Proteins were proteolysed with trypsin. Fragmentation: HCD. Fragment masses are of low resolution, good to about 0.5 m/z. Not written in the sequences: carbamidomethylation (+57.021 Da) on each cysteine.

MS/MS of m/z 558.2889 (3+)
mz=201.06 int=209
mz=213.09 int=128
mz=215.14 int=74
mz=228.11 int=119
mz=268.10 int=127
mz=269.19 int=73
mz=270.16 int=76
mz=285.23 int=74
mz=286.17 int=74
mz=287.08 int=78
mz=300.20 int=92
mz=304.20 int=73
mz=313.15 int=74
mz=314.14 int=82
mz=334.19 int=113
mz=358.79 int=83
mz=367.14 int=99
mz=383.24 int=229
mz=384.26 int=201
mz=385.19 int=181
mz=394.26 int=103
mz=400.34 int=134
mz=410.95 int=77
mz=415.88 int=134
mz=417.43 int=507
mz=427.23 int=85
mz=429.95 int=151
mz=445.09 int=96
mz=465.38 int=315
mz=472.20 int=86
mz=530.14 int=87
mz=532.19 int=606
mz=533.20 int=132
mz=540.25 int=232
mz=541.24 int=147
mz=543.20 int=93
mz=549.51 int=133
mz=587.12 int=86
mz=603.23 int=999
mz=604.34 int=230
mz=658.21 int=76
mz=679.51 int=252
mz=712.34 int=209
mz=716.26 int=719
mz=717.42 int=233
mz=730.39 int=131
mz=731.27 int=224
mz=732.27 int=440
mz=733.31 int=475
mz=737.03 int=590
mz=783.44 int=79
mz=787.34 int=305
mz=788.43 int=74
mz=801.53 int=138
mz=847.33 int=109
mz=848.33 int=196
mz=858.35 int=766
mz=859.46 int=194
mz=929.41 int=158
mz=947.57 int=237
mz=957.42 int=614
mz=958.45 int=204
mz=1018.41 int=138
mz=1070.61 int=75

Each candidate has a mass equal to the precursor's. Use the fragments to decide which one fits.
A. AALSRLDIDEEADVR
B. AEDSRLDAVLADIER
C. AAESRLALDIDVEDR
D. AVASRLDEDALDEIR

Select B (AEDSRLDAVLADIER). Totals of matched b and y ions: 3 for A, 16 for B, 3 for C and 7 for D.

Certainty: confident, 99%
Matched peaks:
mz,ion
304.20,y2
532.19,y4
603.23,y5
716.26,y6
358.79,y6++
679.51,y12++
737.03,y13++
801.53,y14++
201.06,b2
787.34,b7
394.26,b7++
858.35,b8
429.95,b8++
957.42,b9
1070.61,b10
286.17,y2-H2O
287.08,y2-NH3
533.20,y4 isotope
604.34,y5 isotope
717.42,y6 isotope
788.43,b7 isotope
859.46,b8 isotope
958.45,b9 isotope